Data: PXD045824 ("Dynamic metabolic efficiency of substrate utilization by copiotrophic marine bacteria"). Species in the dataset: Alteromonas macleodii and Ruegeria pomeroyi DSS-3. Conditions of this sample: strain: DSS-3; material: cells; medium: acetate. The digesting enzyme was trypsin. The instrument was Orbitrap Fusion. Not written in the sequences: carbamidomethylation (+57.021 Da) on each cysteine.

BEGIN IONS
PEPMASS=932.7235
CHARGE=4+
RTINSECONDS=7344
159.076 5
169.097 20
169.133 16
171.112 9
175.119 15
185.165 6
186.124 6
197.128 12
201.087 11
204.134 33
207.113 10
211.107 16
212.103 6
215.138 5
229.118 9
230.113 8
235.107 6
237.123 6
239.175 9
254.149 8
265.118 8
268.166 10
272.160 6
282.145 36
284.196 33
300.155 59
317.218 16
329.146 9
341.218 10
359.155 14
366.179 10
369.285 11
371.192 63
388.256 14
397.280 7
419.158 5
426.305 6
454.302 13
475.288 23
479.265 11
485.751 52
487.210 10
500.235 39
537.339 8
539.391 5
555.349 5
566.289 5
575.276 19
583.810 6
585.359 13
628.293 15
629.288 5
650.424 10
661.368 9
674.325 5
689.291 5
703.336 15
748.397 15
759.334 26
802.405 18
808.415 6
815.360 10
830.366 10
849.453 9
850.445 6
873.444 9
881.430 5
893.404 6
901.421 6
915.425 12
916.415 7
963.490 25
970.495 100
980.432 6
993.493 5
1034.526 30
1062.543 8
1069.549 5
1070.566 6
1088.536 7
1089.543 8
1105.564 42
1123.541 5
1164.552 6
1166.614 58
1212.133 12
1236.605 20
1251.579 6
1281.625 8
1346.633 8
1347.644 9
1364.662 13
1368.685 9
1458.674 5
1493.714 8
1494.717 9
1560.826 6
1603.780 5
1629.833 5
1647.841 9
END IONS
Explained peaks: 175.119: y1 +R | 575.276: y5 | 703.336: y6 +Q | 802.405: y7 +V | 873.444: y8 +A | 970.495: y9 +P | 485.751: y9^2 | 1166.614: y11 +PV | 583.810: y11^2 | 1368.685: y13 +SD | 171.112: b2 +IG | 284.196: b3 +L | 397.280: b4 +I | 454.302: b5 +G | 1560.826: b15 | 650.424: b7-H2O | 1629.833: b16-H2O | 369.285: a4 | 426.305: a5 | 254.149: int GLT-H2O | 268.166: int VPA | 272.160: int GLT | 341.218: int GLIG | 366.179: int PGPN | 566.289: int PGPNIS
Assignment: IGLIGLTPEDTHELASPGPNISFSDPVPAVQGEVDR (probable)
PTMs: none; Chemical formula: C164H259N43O56; Error: -2.5 ppm; Cleavages seen: 13 of 35